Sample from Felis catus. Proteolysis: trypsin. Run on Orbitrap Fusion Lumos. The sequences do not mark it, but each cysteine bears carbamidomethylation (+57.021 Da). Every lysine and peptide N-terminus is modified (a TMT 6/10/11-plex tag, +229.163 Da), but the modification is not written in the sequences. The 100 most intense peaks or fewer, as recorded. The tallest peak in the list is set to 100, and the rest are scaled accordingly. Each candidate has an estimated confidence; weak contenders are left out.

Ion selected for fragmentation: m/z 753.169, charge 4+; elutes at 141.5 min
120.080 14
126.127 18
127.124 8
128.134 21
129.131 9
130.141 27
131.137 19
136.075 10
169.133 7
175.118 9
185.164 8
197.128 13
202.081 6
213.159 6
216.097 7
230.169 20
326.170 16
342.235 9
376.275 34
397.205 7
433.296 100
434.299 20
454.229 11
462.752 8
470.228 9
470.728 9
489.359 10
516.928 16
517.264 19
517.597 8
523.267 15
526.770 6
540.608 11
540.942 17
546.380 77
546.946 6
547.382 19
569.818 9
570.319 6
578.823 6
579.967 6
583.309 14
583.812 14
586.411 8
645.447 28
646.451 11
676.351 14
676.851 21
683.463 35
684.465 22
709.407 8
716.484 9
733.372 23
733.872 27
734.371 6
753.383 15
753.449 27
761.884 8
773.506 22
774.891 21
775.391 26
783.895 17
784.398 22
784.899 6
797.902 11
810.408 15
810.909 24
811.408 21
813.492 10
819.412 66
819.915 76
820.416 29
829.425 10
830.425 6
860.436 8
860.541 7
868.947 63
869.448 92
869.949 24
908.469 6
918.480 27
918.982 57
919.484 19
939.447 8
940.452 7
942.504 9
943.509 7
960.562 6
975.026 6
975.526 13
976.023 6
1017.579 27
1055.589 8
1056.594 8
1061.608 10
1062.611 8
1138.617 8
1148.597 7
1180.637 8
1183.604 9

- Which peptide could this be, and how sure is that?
  DREHGDILWNTAVVISNSGAVLGK, probability 99%

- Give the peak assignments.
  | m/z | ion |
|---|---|
| 126.13 | reporter |
| 127.12 | reporter |
| 128.13 | reporter |
| 129.13 | reporter |
| 130.14 | reporter |
| 131.14 | reporter |
| 185.16 | int(VI-CO) |
| 202.08 | int(SN) |
| 213.16 | int(VI) |
| 216.10 | int(NT) |
| 230.17 | intact tag |
| 376.28 | y1 |
| 433.30 | y2 |
| 434.30 | y2 isotope |
| 470.23 | b6^2+ |
| 470.73 | b6^2+ isotope |
| 526.77 | b7^2+ |
| 546.38 | y3 |
| 547.38 | y3 isotope |
| 583.31 | b8^2+ |
| 583.81 | b8^2+ isotope |
| 645.45 | y4 |
| 646.45 | y4 isotope |
| 676.35 | b9^2+ |
| 676.85 | b9^2+ isotope |
| 716.48 | y5 |
| 733.37 | b10^2+ |
| 733.87 | b10^2+ isotope |
| 734.37 | b10^2+ 2nd isotope |
| 773.51 | y6 |
| 774.89 | b11-H2O^2+ |
| 775.39 | b11-H2O^2+ isotope |
| 783.90 | b11^2+ |
| 784.40 | b11^2+ isotope |
| 784.90 | b11^2+ 2nd isotope |
| 810.41 | b12-H2O^2+ |
| 810.91 | b12-H2O^2+ isotope |
| 811.41 | b12-H2O^2+ 2nd isotope |
| 819.41 | b12^2+ |
| 819.92 | b12^2+ isotope |
| 820.42 | b12^2+ 2nd isotope |
| 860.44 | b13-NH3^2+ |
| 860.54 | y7 |
| 868.95 | b13^2+ |
| 869.45 | b13^2+ isotope |
| 869.95 | b13^2+ 2nd isotope |
| 918.48 | b14^2+ |
| 918.98 | b14^2+ isotope |
| 919.48 | b14^2+ 2nd isotope |
| 939.45 | b6 |
| 940.45 | b6 isotope |
| 975.03 | b15^2+ |
| 975.53 | b15^2+ isotope |
| 976.02 | b15^2+ 2nd isotope |
| 1061.61 | y9 |
| 1062.61 | y9 isotope |
| 1148.60 | b8-NH3 |

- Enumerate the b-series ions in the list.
  b6, b7, b8, b9, b10, b11, b12, b13, b14 and b15.